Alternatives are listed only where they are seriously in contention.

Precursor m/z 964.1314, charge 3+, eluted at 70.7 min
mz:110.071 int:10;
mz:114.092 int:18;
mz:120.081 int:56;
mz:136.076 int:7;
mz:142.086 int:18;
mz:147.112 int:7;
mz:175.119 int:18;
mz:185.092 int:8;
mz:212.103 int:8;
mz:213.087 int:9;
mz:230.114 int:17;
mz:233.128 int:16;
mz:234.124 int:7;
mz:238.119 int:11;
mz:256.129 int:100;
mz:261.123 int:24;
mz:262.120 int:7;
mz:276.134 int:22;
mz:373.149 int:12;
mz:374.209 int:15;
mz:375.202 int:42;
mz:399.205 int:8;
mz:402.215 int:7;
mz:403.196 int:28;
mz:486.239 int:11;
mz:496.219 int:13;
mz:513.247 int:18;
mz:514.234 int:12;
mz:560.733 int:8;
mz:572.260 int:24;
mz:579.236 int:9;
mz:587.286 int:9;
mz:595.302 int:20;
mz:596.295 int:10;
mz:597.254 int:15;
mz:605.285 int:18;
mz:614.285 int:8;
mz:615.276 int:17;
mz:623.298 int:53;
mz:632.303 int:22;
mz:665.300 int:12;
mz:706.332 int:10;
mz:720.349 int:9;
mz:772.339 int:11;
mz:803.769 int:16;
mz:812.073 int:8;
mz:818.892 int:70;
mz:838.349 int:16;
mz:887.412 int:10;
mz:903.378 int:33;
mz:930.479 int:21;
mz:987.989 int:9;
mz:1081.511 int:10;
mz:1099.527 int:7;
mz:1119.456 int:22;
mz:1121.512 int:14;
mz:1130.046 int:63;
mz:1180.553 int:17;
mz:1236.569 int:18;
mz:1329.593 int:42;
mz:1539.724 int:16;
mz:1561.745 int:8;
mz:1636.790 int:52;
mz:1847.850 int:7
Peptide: [Formyl]-INFQTPGMLSHPPIPITDMAEHMER (prob. 60%)
Neutral mass: 2889.372 Da
Peak annotations:
mz:110.071 int:10 H immonium;
mz:114.092 int:18 a1;
mz:120.081 int:56 F immonium;
mz:136.076 int:7 unassigned;
mz:142.086 int:18 b1;
mz:147.112 int:7 unassigned;
mz:175.119 int:18 y1;
mz:185.092 int:8 unassigned;
mz:212.103 int:8 internal QT-H2O;
mz:213.087 int:9 unassigned;
mz:230.114 int:17 internal QT;
mz:233.128 int:16 unassigned;
mz:234.124 int:7 internal NF-CO;
mz:238.119 int:11 b2-H2O;
mz:256.129 int:100 b2;
mz:261.123 int:24 unassigned;
mz:262.120 int:7 internal NF;
mz:276.134 int:22 internal FQ;
mz:373.149 int:12 unassigned;
mz:374.209 int:15 unassigned;
mz:375.202 int:42 a3;
mz:399.205 int:8 internal PGML;
mz:402.215 int:7 unassigned;
mz:403.196 int:28 b3;
mz:486.239 int:11 internal PGMLS;
mz:496.219 int:13 unassigned;
mz:513.247 int:18 b4-H2O;
mz:514.234 int:12 b4-NH3;
mz:560.733 int:8 unassigned;
mz:572.260 int:24 y4;
mz:579.236 int:9 unassigned;
mz:587.286 int:9 unassigned;
mz:595.302 int:20 unassigned;
mz:596.295 int:10 unassigned;
mz:597.254 int:15 unassigned;
mz:605.285 int:18 unassigned;
mz:614.285 int:8 b5-H2O;
mz:615.276 int:17 b5-NH3;
mz:623.298 int:53 internal PGMLSH;
mz:632.303 int:22 b5;
mz:665.300 int:12 y11^2;
mz:706.332 int:10 unassigned;
mz:720.349 int:9 unassigned;
mz:772.339 int:11 y6;
mz:803.769 int:16 unassigned;
mz:812.073 int:8 unassigned;
mz:818.892 int:70 y14^2;
mz:838.349 int:16 unassigned;
mz:887.412 int:10 unassigned;
mz:903.378 int:33 y7;
mz:930.479 int:21 unassigned;
mz:987.989 int:9 unassigned;
mz:1081.511 int:10 y19^2;
mz:1099.527 int:7 b10-H2O;
mz:1119.456 int:22 y9;
mz:1121.512 int:14 y20-NH3^2;
mz:1130.046 int:63 y20^2;
mz:1180.553 int:17 y21^2;
mz:1236.569 int:18 b11-H2O;
mz:1329.593 int:42 y11;
mz:1539.724 int:16 y13;
mz:1561.745 int:8 unassigned;
mz:1636.790 int:52 y14;
mz:1847.850 int:7 unassigned

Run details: Species listed for the study: Mus musculus and Rattus norvegicus. Conditions of this sample: genotype: T178B knockdown (shRNA); treatment: affinity purification with anti-PTPRS; method: Q Exactive HF-X, HCD top25. The proteins were cleaved with trypsin.